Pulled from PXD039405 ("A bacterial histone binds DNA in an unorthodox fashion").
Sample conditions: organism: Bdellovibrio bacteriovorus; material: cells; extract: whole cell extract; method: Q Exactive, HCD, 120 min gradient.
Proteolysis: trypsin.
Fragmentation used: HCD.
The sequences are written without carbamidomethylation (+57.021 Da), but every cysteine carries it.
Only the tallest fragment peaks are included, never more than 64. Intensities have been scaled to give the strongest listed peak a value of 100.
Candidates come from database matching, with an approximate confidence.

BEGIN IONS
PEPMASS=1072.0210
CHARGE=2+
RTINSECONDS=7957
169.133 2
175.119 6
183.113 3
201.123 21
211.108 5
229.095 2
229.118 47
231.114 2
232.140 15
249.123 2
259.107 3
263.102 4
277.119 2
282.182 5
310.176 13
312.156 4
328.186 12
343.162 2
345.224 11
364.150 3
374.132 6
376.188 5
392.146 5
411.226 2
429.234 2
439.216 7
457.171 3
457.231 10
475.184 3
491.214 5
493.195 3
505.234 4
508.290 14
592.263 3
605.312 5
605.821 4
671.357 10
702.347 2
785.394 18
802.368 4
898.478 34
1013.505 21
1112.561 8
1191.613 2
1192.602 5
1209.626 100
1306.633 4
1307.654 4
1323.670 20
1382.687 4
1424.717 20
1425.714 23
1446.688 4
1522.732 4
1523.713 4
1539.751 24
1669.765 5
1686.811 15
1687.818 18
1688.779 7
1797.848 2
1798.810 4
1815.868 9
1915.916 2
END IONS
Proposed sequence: EVVEFDTNPVDLNYYLGR
Match confidence: firm, 99%
PTMs: none
Elemental formula: C97H143N23O32
Theoretical neutral mass: 2142.0269 Da
Mass error: +0.2 ppm
Explained intensity: 89%
Bonds covered: 15 of 17
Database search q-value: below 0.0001
Observed mass: 2142.027 Da
Order not shown by the fragments: E1-V2, P9-V10
Assigned peaks: 175.119 = y1, 201.123 = a2, 211.108 = b2-H2O, 229.118 = b2, 232.140 = y2, 249.123 = int(EF-CO), 259.107 = int(EF-H2O), 263.102 = int(FD), 277.119 = int(EF), 310.176 = b3-H2O, 312.156 = int(PVD), 328.186 = b3, 343.162 = int(DLN), 345.224 = y3, 364.150 = int(FDT), 374.132 = int(EFD-H2O), 376.188 = int(VEF), 392.146 = int(EFD), 429.234 = a4, 439.216 = b4-H2O, 457.231 = b4, 491.214 = int(VEFD), 493.195 = int(EFDT), 508.290 = y4, 605.312 = y10²⁺, 671.357 = y5, 702.347 = int(PVDLNY), 785.394 = y6, 802.368 = b7-H2O, 898.478 = y7, 1013.505 = y8, 1191.613 = y10-H2O, 1192.602 = y10-NH3, 1209.626 = y10, 1306.633 = y11-NH3, 1323.670 = y11, 1424.717 = y12, 1425.714 = y12 M+1, 1522.732 = y13-NH3, 1539.751 = y13, 1686.811 = y14, 1687.818 = y14 M+1, 1797.848 = y15-H2O, 1798.810 = b15, 1815.868 = y15